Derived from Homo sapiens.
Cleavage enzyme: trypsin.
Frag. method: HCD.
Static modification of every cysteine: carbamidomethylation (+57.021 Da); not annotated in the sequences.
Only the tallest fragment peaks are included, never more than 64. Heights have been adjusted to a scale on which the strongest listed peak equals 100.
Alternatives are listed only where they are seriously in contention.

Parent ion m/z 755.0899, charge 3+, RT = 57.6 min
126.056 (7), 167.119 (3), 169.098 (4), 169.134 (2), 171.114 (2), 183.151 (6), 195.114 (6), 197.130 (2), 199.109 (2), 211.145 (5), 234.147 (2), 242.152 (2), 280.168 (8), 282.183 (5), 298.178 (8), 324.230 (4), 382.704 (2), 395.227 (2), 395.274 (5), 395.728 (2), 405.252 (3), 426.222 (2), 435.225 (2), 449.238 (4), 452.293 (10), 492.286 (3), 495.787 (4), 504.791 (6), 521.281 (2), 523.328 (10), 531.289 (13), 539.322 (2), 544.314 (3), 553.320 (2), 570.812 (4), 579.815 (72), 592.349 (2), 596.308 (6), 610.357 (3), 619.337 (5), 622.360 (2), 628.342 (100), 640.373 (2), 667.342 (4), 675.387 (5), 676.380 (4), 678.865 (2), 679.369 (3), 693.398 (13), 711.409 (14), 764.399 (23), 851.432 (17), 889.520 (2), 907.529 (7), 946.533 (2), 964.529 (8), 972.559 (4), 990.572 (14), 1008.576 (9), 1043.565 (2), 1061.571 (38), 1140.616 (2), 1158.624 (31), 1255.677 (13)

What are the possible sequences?
APILQSTPVTPPPLSPAFGGTSK - 99%

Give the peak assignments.
int PP-28 at 167.119; b2 at 169.098; int PV-28 at 169.134; int TP-28 at 171.114; int PI-28 at 183.151; int PP at 195.114; int PV at 197.130; int TP at 199.109; int PI at 211.145; y2 at 234.147; int LQ at 242.152; int TPV-18 at 280.168; b3 at 282.183; int TPV at 298.178; int PIL at 324.230; y8^2 at 382.704; int PPPL at 405.252; y9^2 at 426.222; y5 at 449.238; int PILQ at 452.293; int PVTPP at 492.286; b5 at 523.328; y11^2 at 531.289; int PILQS at 539.322; y12-18^2 at 570.812; y12^2 at 579.815; b6-18 at 592.349; y6 at 596.308; b6 at 610.357; y13-18^2 at 619.337; y13^2 at 628.342; int PILQST at 640.373; y7 at 667.342; y14^2 at 678.865; y14^2 iso1 at 679.369; b7-18 at 693.398; b7 at 711.409; y8 at 764.399; y9 at 851.432; b9-18 at 889.520; b9 at 907.529; b10-18 at 990.572; b10 at 1008.576; y11-18 at 1043.565; y11 at 1061.571; y12-18 at 1140.616; y12 at 1158.624; y13 at 1255.677